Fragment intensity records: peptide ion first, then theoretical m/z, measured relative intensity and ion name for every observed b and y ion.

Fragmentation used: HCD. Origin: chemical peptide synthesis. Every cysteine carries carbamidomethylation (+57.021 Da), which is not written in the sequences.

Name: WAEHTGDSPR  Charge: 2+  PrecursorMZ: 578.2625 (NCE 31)
175.119 / 15 y1
258.124 / 35 b2
272.172 / 12 y2
359.204 / 82 y3
385.183 / 61 y7(2+)
387.166 / 13 b3
449.704 / 31 y8(2+)
474.231 / 7 y4
485.223 / 57 y9(2+)
524.225 / 17 b4
531.252 / 61 y5
625.273 / 12 b5
632.300 / 100 y6
769.359 / 60 y7
797.321 / 20 b7
884.353 / 3 b8
898.401 / 56 y8
969.438 / 26 y9

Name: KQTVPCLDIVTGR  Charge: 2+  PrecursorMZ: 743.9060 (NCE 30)
175.119 / 1 y1
232.140 / 1 y2
257.161 / 7 b2
333.188 / 2 y3
358.208 / 4 b3
432.257 / 2 y4
457.277 / 17 b4
515.771 / 7 y9(2+)
545.341 / 9 y5
660.367 / 3 y6
679.858 / 2 y12(2+)
773.452 / 2 y7
933.482 / 3 y8
942.471 / 2 b8
1030.535 / 100 y9
1129.603 / 9 y10
1230.651 / 22 y11
1358.710 / 6 y12

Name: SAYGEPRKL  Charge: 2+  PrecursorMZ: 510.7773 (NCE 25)
159.076 / 15 b2
322.140 / 8 b3
350.211 / 3 y6(2+)
379.161 / 3 b4
431.743 / 100 y7(2+)
445.230 / 1 b8(2+)
467.261 / 13 y8(2+)
508.204 / 5 b5
513.351 / 30 y4
642.393 / 5 y5
699.415 / 32 y6
862.478 / 19 y7

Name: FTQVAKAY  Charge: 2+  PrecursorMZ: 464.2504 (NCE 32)
182.081 / 77 y1
249.123 / 42 b2
253.118 / 27 y2
340.192 / 4 y6(2+)
377.182 / 14 b3
381.213 / 68 y3
390.716 / 5 y7(2+)
452.250 / 100 y4
476.250 / 8 b4
551.319 / 76 y5
679.377 / 39 y6
746.420 / 10 b7
780.425 / 22 y7

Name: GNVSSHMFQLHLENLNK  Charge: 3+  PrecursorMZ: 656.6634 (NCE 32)
147.113 / 24 y1
172.072 / 100 b2
261.156 / 29 y2
271.140 / 23 b3
358.172 / 7 b4
374.240 / 8 y3
434.238 / 16 y7(2+)
445.204 / 1 b5
488.283 / 13 y4
490.780 / 2 y8(2+)
554.809 / 1 y9(2+)
582.263 / 7 b6
617.325 / 20 y5
619.790 / 20 b11(2+)
628.343 / 10 y10(2+)
676.332 / 10 b12(2+)
693.864 / 17 y11(2+)
713.304 / 9 b7
730.409 / 35 y6
740.854 / 14 b13(2+)
762.393 / 20 y12(2+)
797.875 / 32 b14(2+)
805.909 / 19 y13(2+)
849.425 / 40 y14(2+)
854.417 / 14 b15(2+)
860.372 / 6 b8
867.468 / 27 y7
898.959 / 9 y15(2+)
911.439 / 7 b16(2+)
980.552 / 12 y8
988.431 / 14 b9
1101.515 / 15 b10
1108.611 / 5 y9
1255.679 / 12 y10
1386.720 / 6 y11

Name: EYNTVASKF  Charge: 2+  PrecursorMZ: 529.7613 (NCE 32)
166.086 / 68 y1
293.113 / 12 b2
294.181 / 40 y2
381.213 / 38 y3
407.156 / 6 b3
452.250 / 100 y4
508.204 / 4 b4
551.319 / 47 y5
652.366 / 31 y6
766.409 / 44 y7
929.473 / 4 y8

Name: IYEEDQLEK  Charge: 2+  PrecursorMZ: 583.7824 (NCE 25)
147.113 / 4 y1
276.155 / 3 y2
277.155 / 36 b2
389.239 / 2 y3
406.197 / 5 b3
517.298 / 3 y4
527.240 / 12 y8(2+)
535.240 / 2 b4
632.325 / 7 y5
761.368 / 21 y6
778.325 / 1 b6
890.410 / 100 y7
891.409 / 30 b7
1053.474 / 41 y8

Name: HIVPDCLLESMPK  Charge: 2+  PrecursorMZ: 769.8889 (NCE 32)
147.113 / 10 y1
244.166 / 49 y2
251.150 / 100 b2
350.219 / 47 b3
361.668 / 2 b6(2+)
375.206 / 5 y3
418.210 / 3 b7(2+)
462.238 / 13 y4
474.752 / 3 b8(2+)
539.273 / 2 b9(2+)
562.298 / 2 b5
591.281 / 10 y5
595.283 / 9 y10(2+)
644.817 / 2 y11(2+)
704.365 / 5 y6
722.329 / 5 b6
817.449 / 2 y7
835.413 / 12 b7
948.497 / 5 b8
977.479 / 9 y8
1077.540 / 5 b9
1092.506 / 4 y9
1164.572 / 5 b10
1189.559 / 77 y10
1288.628 / 53 y11
1295.612 / 7 b11
1401.712 / 6 y12

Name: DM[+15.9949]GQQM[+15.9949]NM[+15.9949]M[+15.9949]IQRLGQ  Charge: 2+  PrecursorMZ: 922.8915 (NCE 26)
147.076 / 20 y1
204.098 / 10 y2
263.070 / 17 b2
317.182 / 19 y3
320.091 / 7 b3
448.150 / 27 b4
473.283 / 100 y4
576.208 / 18 b5
601.342 / 94 y5
699.320 / 11 y11(2+)
714.426 / 38 y6
723.244 / 9 b6
764.804 / 48 b12(2+)
791.860 / 47 y13(2+)
821.346 / 37 b13(2+)
849.857 / 41 b14(2+)
861.461 / 29 y7
865.378 / 33 y14(2+)
984.322 / 9 b8
1008.497 / 18 y8
1122.539 / 31 y9
1244.441 / 12 b10
1269.575 / 18 y10
1397.633 / 12 y11